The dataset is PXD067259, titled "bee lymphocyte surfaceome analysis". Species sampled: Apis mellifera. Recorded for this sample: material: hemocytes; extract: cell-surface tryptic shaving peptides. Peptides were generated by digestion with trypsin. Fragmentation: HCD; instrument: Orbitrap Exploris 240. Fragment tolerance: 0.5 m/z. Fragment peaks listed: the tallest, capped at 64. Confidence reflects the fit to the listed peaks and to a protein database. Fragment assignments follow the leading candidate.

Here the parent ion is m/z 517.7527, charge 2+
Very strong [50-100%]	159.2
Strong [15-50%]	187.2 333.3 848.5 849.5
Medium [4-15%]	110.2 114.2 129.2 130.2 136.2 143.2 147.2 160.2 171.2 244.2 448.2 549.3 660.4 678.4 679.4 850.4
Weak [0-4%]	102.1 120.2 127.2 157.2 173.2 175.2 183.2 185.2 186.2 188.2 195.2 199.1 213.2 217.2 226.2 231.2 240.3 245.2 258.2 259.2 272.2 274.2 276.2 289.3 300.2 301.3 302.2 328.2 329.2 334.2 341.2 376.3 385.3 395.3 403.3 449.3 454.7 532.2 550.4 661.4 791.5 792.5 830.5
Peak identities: y1 (147.2), y2 (276.2), y3 (333.3), y4 (448.2), y5 (549.3), y6 (678.4), y7 (791.5), y8 (848.5), b2 (187.2), b3 (244.2), y1-H2O (129.2), y2-H2O (258.2), y6-H2O (660.4), y8-H2O (830.5), a2 (159.2), y4 13C (449.3), y5 13C (550.4), y6 13C (679.4), y8 13C (849.5)
Assignment: SVGIETDGEK (99%)
Molecular formula: C42H71N11O19
Matched intensity: 68%
Bond coverage: 8 of 9
From protein: Large ribosomal subunit protein P2 (725884, A0A7M7G7A1)
Position in protein: 29-38
Taxon: Apis mellifera
Measured neutral mass: 1033.491 Da
Termini: one end was not made by the enzyme
Order not fixed by the main ion series: S1-V2